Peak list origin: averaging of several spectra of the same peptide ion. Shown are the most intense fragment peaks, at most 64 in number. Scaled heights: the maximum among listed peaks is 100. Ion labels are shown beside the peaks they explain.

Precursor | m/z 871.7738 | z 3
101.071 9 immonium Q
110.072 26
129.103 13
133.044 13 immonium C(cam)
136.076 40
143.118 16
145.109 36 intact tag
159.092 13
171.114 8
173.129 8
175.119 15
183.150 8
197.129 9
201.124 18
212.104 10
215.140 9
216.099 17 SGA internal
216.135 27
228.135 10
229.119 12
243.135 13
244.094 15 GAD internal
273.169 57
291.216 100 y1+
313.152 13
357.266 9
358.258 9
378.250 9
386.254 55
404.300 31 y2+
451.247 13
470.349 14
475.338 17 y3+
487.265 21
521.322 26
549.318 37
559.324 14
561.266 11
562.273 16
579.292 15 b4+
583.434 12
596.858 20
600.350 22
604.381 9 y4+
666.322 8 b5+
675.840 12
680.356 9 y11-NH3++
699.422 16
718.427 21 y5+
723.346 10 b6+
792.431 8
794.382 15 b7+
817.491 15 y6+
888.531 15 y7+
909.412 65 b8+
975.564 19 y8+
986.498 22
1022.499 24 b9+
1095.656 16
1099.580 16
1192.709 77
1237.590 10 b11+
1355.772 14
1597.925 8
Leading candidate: [iTRAQ4plex]-TEGFSGADITNLC[Carbamidomethyl]QSAVNEAIK[iTRAQ4plex]
Conf.: confident
Formula: C105[13C]6H181N29[15N]2O39S | Calculated mass: 2612.2996 Da | Protein: Putative cell division cycle ATPase (PF07_0047, P46468) | Species: Plasmodium falciparum | Residues whose order the peaks leave open: T1-F4, T10-N11, L12-Q14

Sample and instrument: Source species: Plasmodium falciparum. For these spectra the fragmentation method was HCD.